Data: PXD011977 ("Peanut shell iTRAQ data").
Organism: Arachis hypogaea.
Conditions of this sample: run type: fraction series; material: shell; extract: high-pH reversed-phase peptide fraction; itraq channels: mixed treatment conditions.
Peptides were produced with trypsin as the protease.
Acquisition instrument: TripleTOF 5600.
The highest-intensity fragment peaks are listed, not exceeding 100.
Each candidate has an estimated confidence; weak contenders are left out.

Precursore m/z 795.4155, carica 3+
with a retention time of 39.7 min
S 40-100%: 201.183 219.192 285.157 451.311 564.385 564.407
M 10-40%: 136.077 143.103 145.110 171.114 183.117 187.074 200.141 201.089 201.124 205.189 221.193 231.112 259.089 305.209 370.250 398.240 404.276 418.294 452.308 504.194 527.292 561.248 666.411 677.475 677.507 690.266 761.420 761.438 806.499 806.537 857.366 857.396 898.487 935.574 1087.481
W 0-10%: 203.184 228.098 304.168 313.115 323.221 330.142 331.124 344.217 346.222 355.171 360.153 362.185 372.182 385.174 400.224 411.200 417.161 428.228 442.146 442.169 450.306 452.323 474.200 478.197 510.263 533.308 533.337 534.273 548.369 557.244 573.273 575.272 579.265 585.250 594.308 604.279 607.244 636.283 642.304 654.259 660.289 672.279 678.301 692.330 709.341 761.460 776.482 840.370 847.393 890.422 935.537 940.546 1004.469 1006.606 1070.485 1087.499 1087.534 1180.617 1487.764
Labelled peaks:
y1 451.311
y2 564.407
b3 285.157
y3 677.475
b2 171.114
y4 806.537
b9 857.396
y5 935.574
b5 527.292
b4 398.240
b11-H2O 1087.499
y6 1006.606
internal-ESGG 331.124
internal-SAEE 417.161
b10 1004.469
b9-NH3 840.370
b5-NH3 510.263
Rank 1: VANIESGGEFTVSSAEEIIK[+304.2054]
Estimated confidence: 0.99
Modified residues: an iTRAQ 8-plex tag on K20
Elemental formula: C97[13C]7H170N25[15N]O37
Monoisotopic mass: 2383.2425 Da
Error: -7.5 ppm
Explained intensity: 30%
Bond coverage: 12 of 19
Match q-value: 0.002
Observed mass: 2383.225 Da
Order taken from the database: V1-A2, S6-E9, T11-S14